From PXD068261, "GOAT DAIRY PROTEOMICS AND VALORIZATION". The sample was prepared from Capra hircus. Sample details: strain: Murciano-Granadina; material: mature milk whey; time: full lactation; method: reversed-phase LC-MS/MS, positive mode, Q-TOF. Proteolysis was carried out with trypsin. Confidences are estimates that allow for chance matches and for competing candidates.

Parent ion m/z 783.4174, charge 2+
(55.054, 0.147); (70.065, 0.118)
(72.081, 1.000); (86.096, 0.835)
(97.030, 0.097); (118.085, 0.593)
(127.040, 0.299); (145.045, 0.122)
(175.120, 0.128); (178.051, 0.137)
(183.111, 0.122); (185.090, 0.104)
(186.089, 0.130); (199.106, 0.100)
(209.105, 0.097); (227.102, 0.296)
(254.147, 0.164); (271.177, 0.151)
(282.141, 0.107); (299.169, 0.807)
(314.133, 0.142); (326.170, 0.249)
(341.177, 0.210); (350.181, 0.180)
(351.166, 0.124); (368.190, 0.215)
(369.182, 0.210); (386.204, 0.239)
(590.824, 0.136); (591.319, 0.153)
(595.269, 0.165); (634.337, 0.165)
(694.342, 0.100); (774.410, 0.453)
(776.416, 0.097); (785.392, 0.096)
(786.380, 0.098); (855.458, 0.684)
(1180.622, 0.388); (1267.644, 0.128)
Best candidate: QGLSPEVPNENLLR (prob. 0.75)
Measured neutral mass: 1564.820 Da
What each peak is: {"y1": 175.120, "y7": 855.458, "y10": 1180.622, "y10++": 590.824, "y11": 1267.644, "y11++": 634.337, "b2": 186.089, "b3": 299.169, "b4": 386.204, "b3-NH3": 282.141, "b4-H2O": 368.190, "b4-NH3": 369.182, "b6-NH3": 595.269, "b7-NH3": 694.342, "a3": 271.177, "prec-H2O++": 774.410, "internal PE": 227.102, "internal SPE": 314.133, "internal PEV": 326.170, "Imm-P": 70.065, "Imm-V": 72.081, "Imm-L/I": 86.096}